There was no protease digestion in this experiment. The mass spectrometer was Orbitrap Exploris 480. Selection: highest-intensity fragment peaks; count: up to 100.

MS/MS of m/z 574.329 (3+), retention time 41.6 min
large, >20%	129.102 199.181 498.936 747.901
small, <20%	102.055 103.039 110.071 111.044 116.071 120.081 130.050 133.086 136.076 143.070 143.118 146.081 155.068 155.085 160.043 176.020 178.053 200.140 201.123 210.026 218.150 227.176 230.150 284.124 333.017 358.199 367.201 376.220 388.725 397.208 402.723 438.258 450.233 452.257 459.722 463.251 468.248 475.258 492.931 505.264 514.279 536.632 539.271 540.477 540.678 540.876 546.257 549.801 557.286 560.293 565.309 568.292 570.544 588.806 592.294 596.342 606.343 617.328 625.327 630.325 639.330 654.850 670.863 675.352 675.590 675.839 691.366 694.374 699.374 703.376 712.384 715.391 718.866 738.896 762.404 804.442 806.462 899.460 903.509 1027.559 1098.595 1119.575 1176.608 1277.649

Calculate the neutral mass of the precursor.
1719.965 Da, found by subtracting 1.00728 from the m/z and multiplying the difference by 3.

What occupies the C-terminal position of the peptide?
A = alanine.

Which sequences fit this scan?
LLPGELAKHAVSEGTKA (99%)

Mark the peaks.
[(218.150, "y2 +KA"), (376.220, "y4 +GT"), (505.264, "y5 +E"), (592.294, "y6 +S"), (691.366, "y7 +V"), (762.404, "y8 +A"), (899.460, "y9 +H"), (450.233, "y9^2+"), (1027.559, "y10 +K"), (514.279, "y10^2+"), (1098.595, "y11 +A"), (549.801, "y11^2+"), (606.343, "y12^2+ +L"), (670.863, "y13^2+ +E"), (699.374, "y14^2+ +G"), (747.901, "y15^2+ +P"), (498.936, "y15^3+"), (804.442, "y16^2+ +L"), (536.632, "y16^3+"), (227.176, "b2 +LL"), (200.140, "y2-H2O"), (201.123, "y2-NH3"), (738.896, "y15-H2O^2+"), (199.181, "a2"), (230.150, "internal-TK"), (284.124, "internal-PGE"), (397.208, "internal-LPGE"), (468.248, "internal-PGELA"), (596.342, "internal-PGELAK"), (102.055, "Imm-E"), (110.071, "Imm-H")]